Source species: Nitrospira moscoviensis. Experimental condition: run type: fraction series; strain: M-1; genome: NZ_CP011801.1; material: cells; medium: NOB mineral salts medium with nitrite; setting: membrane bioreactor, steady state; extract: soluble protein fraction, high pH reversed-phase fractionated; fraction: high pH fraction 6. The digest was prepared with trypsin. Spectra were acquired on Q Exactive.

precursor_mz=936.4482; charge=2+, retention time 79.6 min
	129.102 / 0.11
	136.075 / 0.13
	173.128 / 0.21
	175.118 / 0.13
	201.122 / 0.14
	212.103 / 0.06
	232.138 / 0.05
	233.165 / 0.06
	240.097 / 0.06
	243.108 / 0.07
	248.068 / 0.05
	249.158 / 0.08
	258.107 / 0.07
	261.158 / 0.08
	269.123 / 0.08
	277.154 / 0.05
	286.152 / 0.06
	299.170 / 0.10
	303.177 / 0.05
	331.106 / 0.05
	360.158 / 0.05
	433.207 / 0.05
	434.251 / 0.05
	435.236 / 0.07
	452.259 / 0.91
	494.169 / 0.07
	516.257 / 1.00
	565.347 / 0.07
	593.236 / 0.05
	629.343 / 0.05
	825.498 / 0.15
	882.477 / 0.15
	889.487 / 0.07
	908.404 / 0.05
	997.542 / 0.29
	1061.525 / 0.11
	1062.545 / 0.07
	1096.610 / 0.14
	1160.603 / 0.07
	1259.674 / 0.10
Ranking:
- TVSC[+57.0215]TYVGDFLIPPM[+15.9949]R, high, 90%
Monoisotopic mass: 1870.8957 Da
Precursor mass error: -7.4 ppm
Intensity explained: 65%
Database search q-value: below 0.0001
Source protein: Uncharacterized protein (NITMOv2_4189, A0A0K2GI85)
Position in protein: 14-29
Species: Nitrospira moscoviensis
Measured neutral mass: 1870.882 Da
Order not fixed by the main ion series: T1-V2, S3-Y6, G8-D9, F10-L11, P13-M15
Fragment assignments: 516.257 y4 | 452.259 y4-64 | 997.542 y9-64 | 173.128 a2 | 201.122 b2 | 1096.610 y10-64 | 136.075 immonium Y | 175.118 y1 | 1061.525 y9 | 1259.674 y11-64 | 889.487 y7 | 1160.603 y10 | 433.207 internal GDFL | 629.343 y5